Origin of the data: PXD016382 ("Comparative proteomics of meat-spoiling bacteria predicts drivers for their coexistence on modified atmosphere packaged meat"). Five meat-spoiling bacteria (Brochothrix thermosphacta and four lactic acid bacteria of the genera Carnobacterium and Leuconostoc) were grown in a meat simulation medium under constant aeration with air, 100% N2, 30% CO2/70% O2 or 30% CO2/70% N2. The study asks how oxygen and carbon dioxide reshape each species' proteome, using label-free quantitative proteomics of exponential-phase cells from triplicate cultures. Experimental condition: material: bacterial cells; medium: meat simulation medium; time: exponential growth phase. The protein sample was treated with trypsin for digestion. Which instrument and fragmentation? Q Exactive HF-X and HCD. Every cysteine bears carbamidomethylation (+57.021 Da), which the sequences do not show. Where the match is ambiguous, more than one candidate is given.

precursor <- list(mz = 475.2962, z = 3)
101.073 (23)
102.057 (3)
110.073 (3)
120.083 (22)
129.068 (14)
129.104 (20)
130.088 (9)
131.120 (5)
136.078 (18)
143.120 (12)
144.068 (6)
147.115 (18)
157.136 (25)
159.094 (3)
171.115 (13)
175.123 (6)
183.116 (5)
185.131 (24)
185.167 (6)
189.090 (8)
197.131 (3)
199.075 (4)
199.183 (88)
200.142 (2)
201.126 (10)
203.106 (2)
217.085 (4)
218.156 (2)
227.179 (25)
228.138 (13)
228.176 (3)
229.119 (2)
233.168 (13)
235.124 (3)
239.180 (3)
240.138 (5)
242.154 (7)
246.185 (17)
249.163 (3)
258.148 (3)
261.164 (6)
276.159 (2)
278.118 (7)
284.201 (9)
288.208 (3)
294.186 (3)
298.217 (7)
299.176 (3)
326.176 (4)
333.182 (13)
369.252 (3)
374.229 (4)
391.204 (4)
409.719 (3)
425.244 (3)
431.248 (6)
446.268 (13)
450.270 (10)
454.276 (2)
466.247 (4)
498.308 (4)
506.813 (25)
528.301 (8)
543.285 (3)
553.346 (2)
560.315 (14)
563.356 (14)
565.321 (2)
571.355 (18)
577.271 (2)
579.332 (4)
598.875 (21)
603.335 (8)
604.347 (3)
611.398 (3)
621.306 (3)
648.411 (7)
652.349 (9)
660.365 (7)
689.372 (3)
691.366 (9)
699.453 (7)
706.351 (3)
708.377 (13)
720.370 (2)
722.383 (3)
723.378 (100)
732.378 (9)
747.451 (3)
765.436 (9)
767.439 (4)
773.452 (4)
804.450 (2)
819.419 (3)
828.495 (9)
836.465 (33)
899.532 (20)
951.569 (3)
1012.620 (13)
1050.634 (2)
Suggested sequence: GAVAILAEKPVEVK (prob. 99%)
Modified residues: none | Molecular formula: C65H114N16O19 | Error: +15.5 ppm | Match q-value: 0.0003 | Protein's organism: Brochothrix thermosphacta
Fragment ions:
* 101.073 = a2
* 102.057 = immonium E
* 129.068 = b2
* 129.104 = y1-H2O
* 130.088 = y1-NH3
* 147.115 = y1
* 200.142 = a3
* 228.138 = b3
* 228.176 = y2-H2O
* 242.154 = internal AVA
* 246.185 = y2
* 284.201 = internal VAI
* 298.217 = internal AIL
* 299.176 = b4
* 326.176 = internal PVE
* 369.252 = internal AILA
* 425.244 = internal PVEV
* 450.270 = y8 2+
* 454.276 = internal EKPV
* 506.813 = y9 2+
* 553.346 = y5-H2O
* 563.356 = y10 2+
* 571.355 = y5
* 598.875 = y11 2+
* 648.411 = y12 2+
* 699.453 = y6
* 828.495 = y7
* 899.532 = y8
* 1012.620 = y9